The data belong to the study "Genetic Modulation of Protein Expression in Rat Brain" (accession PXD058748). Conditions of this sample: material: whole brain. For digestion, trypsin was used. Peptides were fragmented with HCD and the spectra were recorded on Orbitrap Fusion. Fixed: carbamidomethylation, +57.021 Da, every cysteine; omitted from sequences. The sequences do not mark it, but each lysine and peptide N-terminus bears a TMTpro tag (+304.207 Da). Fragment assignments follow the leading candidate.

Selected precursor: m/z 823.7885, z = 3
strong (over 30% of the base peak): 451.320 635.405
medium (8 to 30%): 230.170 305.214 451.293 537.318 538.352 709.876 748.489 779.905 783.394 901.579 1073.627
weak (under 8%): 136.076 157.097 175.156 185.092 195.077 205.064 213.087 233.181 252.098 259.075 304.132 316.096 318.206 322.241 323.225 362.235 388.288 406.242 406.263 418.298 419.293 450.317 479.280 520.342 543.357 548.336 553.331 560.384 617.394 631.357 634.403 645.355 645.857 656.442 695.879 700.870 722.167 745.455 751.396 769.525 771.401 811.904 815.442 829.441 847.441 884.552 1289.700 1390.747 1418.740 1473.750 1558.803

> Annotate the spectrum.
m/z 635.405: y(3)+
m/z 451.320: y(1)+
m/z 451.293: b(5)++
m/z 538.352: y(2)+
m/z 901.579: b(5)+
m/z 748.489: y(4)+
m/z 537.318: b(7)++
m/z 709.876: b(10)++
m/z 1073.627: b(7)+
m/z 305.214: whole tag
m/z 783.394: b(11)++
m/z 811.904: b(12)++
m/z 318.206: y(3)++
m/z 645.857: b(9)++ isotope
m/z 304.132: internal M[+15.9949]GV
m/z 1289.700: b(9)+
m/z 645.355: b(9)++
m/z 205.064: internal M[+15.9949]G
m/z 1418.740: b(10)+
m/z 884.552: b(5)-NH3+
m/z 617.394: y(3)-H2O+
m/z 1558.803: b(12)-CH4SO+
m/z 656.442: b(3)-NH3+
m/z 1390.747: a(10)+
m/z 700.870: b(10)-H2O++
m/z 520.342: y(2)-H2O+
m/z 185.092: internal PS
m/z 157.097: internal GV
m/z 543.357: b(2)-NH3+
m/z 560.384: b(2)+
m/z 769.525: b(4)-NH3+

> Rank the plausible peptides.
RVILDGDSEEM[+15.9949]GVIPSK (prob. 0.99)

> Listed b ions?
b2, b5, b7, b9, b10, b11 and b12.

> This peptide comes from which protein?
Disks large homolog 2 (Dlg2, Q63622), residues 583 to 599.